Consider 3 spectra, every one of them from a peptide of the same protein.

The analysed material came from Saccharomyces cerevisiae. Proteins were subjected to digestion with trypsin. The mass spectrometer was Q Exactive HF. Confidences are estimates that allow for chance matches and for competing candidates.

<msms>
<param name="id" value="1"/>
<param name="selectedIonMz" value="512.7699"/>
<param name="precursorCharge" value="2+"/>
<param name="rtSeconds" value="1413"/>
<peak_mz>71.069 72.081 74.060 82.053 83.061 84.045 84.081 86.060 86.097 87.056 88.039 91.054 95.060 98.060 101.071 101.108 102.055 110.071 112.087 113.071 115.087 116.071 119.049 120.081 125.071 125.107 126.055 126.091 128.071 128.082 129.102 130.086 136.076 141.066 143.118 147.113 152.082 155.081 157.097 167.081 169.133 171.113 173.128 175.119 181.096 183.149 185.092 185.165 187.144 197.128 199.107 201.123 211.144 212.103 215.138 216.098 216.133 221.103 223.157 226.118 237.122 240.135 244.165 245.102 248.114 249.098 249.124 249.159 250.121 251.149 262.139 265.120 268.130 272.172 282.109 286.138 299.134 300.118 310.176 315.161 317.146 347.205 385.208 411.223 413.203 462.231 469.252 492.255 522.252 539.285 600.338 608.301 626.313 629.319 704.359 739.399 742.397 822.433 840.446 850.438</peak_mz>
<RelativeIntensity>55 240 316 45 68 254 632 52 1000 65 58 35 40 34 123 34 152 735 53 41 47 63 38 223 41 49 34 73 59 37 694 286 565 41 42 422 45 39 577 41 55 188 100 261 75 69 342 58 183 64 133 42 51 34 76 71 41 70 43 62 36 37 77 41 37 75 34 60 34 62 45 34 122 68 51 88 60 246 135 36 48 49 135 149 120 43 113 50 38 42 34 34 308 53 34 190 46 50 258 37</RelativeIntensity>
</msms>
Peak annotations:
74.060,immonium T
84.045,immonium Q-17
84.081,immonium K-17
86.097,immonium L/I
101.071,immonium Q
101.108,immonium K
129.102,y1-18
130.086,y1-17
136.076,immonium Y
147.113,y1
157.097,a2
167.081,b2-18
185.092,b2
268.130,b3-18
286.138,b3
299.134,int(SQT-18)
310.176,y2
317.146,int(SQT)
411.223,y3
469.252,y8^2
522.252,y4-17
539.285,y4
608.301,y5-18
626.313,y5
739.399,y6
822.433,y7-18
840.446,y7
Putative peptide: SPTLSQTYK
ID confidence: firm

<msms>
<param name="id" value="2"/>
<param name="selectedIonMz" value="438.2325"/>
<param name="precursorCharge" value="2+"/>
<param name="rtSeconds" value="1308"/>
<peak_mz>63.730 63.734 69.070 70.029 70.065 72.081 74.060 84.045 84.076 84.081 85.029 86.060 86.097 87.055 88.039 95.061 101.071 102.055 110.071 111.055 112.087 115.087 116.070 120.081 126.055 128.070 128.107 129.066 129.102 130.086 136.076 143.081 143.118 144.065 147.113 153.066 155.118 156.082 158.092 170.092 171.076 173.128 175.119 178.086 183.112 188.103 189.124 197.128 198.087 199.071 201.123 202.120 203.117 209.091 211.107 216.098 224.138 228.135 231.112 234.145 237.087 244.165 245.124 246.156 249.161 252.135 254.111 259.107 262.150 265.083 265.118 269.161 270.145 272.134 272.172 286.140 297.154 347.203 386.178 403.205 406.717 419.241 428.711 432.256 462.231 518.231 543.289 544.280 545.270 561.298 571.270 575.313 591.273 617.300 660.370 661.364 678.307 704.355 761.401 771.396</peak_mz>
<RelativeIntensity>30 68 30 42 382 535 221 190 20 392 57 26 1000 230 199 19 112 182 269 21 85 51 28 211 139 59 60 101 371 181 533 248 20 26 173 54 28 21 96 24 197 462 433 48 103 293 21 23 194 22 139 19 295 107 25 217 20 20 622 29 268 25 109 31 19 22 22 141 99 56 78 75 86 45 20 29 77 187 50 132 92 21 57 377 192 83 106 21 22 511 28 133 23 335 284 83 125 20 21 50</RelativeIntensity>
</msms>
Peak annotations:
72.081,immonium V
74.060,immonium T
84.045,immonium E-18
86.097,immonium L/I
87.055,a1
102.055,immonium E
112.087,immonium R-17
158.092,y1-17
175.119,y1
188.103,a2
198.087,b2-18
199.071,b2-17
216.098,b2
245.124,y2-17
262.150,y2
286.140,int(VEG)
297.154,b3-18
432.256,y4
543.289,y5-18
561.298,y5
660.370,y6
Putative peptide: NTVEGISR
ID confidence: firm

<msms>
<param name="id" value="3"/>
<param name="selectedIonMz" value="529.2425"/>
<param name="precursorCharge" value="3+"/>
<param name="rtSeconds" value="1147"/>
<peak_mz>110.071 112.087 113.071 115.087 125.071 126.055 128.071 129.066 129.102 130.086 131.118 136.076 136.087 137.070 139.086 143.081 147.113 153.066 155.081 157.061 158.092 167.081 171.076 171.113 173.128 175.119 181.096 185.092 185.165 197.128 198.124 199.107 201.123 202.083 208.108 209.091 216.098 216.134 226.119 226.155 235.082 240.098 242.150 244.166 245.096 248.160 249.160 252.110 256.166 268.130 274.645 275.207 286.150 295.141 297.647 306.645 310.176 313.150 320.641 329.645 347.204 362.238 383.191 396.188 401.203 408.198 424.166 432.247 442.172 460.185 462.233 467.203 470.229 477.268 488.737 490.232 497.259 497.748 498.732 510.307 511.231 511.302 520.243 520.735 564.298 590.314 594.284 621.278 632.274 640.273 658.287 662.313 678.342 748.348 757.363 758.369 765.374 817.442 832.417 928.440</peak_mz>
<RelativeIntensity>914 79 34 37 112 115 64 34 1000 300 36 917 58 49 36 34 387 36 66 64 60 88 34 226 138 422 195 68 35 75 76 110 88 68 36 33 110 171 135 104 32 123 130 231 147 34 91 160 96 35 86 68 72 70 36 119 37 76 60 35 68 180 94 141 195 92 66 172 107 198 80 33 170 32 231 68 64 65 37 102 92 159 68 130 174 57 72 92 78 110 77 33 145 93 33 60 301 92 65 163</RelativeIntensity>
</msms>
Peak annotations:
129.102,y1-18
130.086,y1-17
136.076,immonium Y
147.113,y1
181.096,b2-64
245.096,b2
268.130,b3-64
275.207,y2
295.141,int(PSQ-18)
313.150,int(PSQ)
362.238,y3
383.191,y7^2
396.188,b4-64
442.172,b4-18
460.185,b4
477.268,y4
490.232,int(QPTY)
564.298,y5
594.284,b6-64
640.273,b6-18
658.287,b6
662.313,y12-18^2
678.342,y6
748.348,y7-17
765.374,y7
928.440,y8
Putative peptide: M[Oxidation]PSQPTYSNSDSKK
ID confidence: firm

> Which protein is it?
Morphogenesis-related protein MSB1 (MSB1, P21339).

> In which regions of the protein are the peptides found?
NTVEGISR (372-379), SPTLSQTYK (514-522), MPSQPTYSNSDSKK (787-800).

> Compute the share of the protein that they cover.
31 of 1137 residues, which is 3%.